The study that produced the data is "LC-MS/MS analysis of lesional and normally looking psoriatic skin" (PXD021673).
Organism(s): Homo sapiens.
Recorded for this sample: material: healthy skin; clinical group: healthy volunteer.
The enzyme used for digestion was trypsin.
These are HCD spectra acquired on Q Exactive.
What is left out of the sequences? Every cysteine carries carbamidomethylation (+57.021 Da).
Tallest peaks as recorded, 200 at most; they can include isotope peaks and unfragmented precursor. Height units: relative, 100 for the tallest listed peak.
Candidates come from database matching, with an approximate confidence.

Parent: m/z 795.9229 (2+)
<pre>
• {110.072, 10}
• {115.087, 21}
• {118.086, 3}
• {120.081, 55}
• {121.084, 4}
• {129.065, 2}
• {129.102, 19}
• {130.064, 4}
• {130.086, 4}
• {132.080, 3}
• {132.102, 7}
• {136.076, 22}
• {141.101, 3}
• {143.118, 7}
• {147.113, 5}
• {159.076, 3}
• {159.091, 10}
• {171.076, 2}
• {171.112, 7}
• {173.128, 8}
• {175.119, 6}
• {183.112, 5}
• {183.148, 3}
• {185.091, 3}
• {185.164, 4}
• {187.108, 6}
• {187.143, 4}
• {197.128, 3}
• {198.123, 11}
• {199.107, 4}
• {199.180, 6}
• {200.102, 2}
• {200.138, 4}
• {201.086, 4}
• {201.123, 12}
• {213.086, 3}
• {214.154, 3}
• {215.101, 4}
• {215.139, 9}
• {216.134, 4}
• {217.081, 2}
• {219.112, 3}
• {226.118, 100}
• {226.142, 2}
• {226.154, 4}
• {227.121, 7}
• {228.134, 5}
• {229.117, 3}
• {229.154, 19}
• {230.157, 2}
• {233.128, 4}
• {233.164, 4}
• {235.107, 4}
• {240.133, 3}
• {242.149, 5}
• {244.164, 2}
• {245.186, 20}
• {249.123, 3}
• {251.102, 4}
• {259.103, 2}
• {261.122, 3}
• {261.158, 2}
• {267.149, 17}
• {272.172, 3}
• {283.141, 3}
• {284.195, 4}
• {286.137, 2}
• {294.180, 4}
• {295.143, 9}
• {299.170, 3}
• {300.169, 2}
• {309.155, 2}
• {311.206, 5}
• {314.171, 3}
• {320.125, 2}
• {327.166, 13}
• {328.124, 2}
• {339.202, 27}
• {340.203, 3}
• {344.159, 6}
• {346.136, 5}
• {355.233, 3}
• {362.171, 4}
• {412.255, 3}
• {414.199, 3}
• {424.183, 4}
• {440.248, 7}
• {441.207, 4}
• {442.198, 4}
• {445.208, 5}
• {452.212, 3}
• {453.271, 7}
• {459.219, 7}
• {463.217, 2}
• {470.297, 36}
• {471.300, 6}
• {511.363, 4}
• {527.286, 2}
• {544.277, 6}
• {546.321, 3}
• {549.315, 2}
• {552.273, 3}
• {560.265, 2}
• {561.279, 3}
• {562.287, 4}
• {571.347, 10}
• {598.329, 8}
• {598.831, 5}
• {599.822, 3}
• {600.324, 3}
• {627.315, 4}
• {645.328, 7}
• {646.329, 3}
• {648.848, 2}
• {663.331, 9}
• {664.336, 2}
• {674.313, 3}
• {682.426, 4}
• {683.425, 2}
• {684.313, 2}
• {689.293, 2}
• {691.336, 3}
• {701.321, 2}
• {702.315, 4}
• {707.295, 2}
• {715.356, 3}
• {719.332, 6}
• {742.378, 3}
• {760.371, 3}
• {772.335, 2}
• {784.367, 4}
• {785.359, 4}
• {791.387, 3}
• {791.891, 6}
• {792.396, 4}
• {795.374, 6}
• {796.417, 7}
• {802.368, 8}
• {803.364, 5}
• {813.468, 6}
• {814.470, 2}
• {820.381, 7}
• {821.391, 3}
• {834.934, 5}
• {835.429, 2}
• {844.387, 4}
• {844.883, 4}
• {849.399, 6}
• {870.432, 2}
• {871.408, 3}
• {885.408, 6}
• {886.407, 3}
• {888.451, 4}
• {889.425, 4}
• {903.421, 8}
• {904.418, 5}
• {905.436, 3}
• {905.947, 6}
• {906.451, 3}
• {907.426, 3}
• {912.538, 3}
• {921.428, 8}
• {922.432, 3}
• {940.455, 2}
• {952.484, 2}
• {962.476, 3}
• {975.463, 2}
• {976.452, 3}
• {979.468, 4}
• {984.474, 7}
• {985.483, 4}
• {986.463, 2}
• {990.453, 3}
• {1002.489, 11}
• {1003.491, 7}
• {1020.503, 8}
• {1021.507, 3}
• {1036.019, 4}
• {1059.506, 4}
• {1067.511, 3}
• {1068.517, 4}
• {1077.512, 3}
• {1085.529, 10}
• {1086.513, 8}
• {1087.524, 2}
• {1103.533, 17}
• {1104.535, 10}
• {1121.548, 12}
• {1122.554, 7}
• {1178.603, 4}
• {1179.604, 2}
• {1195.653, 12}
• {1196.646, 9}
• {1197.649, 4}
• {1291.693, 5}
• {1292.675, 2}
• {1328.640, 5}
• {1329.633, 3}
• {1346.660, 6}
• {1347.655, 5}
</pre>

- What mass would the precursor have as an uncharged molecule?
  By the relation M = (m/z − 1.00728) × 2, M is 1589.831 Da.

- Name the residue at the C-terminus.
  Leucine or isoleucine, i.e. L/I.

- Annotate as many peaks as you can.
  470.297 = y4 | 339.202 = internal-PQI | 136.076 = immonium Y | 245.186 = y2 | 1103.533 = b11-H2O | 327.166 = b4-H2O | 1121.548 = b11 | 201.123 = b2 | 1002.489 = b10-H2O | 571.347 = y5 | 1104.535 = b11-H2O isotope | 663.331 = internal-PYTTVT | 1020.503 = b10 | 802.368 = b8-H2O | 903.421 = b9-H2O | 921.428 = b9 | 173.128 = a2 | 440.248 = internal-TPQI | 1003.491 = b10-H2O isotope | 132.102 = y1 | 1122.554 = b11 isotope | 459.219 = b5 | 453.271 = y4-NH3 | 820.381 = b8 | 344.159 = internal-PYT-H2O | 1346.660 = b13 | 719.332 = b7 | 471.300 = y4 isotope | 346.136 = internal-SGSN | 1347.655 = b13 isotope | 183.112 = b2-H2O | 803.364 = b8-H2O isotope | 904.418 = b9-H2O isotope | 1328.640 = b13-H2O | 362.171 = internal-PYT | 441.207 = b5-H2O | 702.315 = b7-NH3 | 442.198 = b5-NH3 | 562.287 = internal-PYTTV | 922.432 = b9 isotope | 821.391 = b8 isotope | 340.203 = internal-PQI isotope | 1329.633 = b13-H2O isotope | 355.233 = y3-H2O | 1021.507 = b10 isotope | 691.336 = a7 | 240.133 = b3-H2O | 463.217 = internal-PYTT | 701.321 = b7-H2O | 259.103 = internal-GSN | 664.336 = internal-PYTTVT isotope

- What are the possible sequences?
  LSGSNPYTTVTPQII (0.99)

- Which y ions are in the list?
  y1, y2, y4 and y5.

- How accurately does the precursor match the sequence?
  Calc. m/z 795.9223, error +0.7 ppm.